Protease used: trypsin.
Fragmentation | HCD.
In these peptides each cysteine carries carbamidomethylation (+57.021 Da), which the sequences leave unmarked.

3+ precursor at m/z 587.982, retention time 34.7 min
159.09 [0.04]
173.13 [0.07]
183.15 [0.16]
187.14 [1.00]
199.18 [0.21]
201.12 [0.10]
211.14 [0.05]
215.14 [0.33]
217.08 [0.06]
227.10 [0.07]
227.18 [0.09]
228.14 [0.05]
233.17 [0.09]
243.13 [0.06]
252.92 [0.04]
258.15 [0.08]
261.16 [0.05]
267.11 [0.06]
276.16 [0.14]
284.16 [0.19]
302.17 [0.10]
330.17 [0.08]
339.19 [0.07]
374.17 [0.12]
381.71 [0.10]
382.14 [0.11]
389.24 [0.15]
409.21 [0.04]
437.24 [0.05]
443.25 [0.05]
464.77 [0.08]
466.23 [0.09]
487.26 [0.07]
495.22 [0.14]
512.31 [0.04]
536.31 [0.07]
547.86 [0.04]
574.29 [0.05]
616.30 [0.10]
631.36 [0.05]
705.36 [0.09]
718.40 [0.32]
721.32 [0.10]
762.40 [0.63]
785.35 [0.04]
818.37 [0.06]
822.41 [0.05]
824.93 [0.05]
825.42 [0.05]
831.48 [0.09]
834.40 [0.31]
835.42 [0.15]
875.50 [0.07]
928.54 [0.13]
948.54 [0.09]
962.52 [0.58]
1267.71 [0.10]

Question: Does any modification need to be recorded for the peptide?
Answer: Nope.

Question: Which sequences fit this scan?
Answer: IDEHPLEPLSEIIEK
Confidence: near certain, 99%

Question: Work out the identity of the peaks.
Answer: y6 at 718.40, b7 at 834.40, y3 at 389.24, y2 at 276.16, b4 at 495.22, y8 at 928.54, int DEH at 382.14, a2 at 201.12, y11 at 1267.71, y7 at 831.48, b8++ at 466.23, b6 at 705.36, a3 at 330.17, y2-H2O at 258.15, y8++ at 464.77, y14++ at 824.93, y5 at 631.36, int PLEP at 437.24, int LSEI at 443.25
Likely also present: TISIPEFIEK, 2+, precursor 588.83. Ions: b2 at 215.14, b3 at 302.17, b5 at 512.31, y4 at 536.31, y6 at 762.40, y8 at 962.52